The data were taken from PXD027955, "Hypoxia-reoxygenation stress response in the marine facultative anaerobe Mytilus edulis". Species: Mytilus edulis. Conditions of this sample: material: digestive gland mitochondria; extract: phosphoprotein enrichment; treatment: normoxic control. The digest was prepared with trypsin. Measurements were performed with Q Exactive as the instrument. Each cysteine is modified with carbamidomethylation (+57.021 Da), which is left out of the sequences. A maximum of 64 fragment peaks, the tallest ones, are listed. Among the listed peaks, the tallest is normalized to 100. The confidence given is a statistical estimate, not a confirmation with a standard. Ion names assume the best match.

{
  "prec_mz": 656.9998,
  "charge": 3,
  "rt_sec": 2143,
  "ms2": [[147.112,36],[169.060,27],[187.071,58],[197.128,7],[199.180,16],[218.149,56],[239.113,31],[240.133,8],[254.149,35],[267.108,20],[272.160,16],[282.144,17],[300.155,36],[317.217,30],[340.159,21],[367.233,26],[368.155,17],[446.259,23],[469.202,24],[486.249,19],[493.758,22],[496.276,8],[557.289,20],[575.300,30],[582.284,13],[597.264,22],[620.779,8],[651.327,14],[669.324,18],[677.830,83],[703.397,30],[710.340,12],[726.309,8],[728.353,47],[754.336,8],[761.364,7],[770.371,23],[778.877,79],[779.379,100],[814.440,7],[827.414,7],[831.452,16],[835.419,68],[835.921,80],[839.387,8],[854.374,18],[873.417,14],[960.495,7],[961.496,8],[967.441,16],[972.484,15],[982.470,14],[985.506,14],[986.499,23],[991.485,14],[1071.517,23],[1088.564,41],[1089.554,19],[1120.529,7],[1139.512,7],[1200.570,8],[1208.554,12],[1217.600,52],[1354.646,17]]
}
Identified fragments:
147.112,y1
218.149,y2
317.217,y3
446.259,y4
575.300,y5
703.397,y6
831.452,y7
960.495,y8
1217.600,y10
1354.646,y11
677.830,y11++
728.353,y12++
778.877,y13++
835.419,y14++
187.071,b2
300.155,b3
557.289,y5-H2O
1071.517,y9-NH3
1200.570,y10-NH3
669.324,y11-NH3++
770.371,y13-NH3++
169.060,b2-H2O
282.144,b3-H2O
496.276,b5-H2O
991.485,b9-H2O
1120.529,b10-H2O
272.160,a3
651.327,prec-NH3+++
239.113,int. TH
267.108,int. HE
340.159,int. TTH
368.155,int. THE
469.202,int. TTHE
779.379,y13++ M+1
835.921,y14++ M+1
961.496,y8 M+1
Putative peptide: EGIITTHEQEQKEEVAK (near certain, 99%)
PTMs: none; Precursor mass error: -1.2 ppm; Share of listed intensity explained: 73%; Bonds covered: 14 of 16; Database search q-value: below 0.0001; Source protein: TRAP1 (MEDL_12079, A0A8S3QNR0); Protein positions: 470-486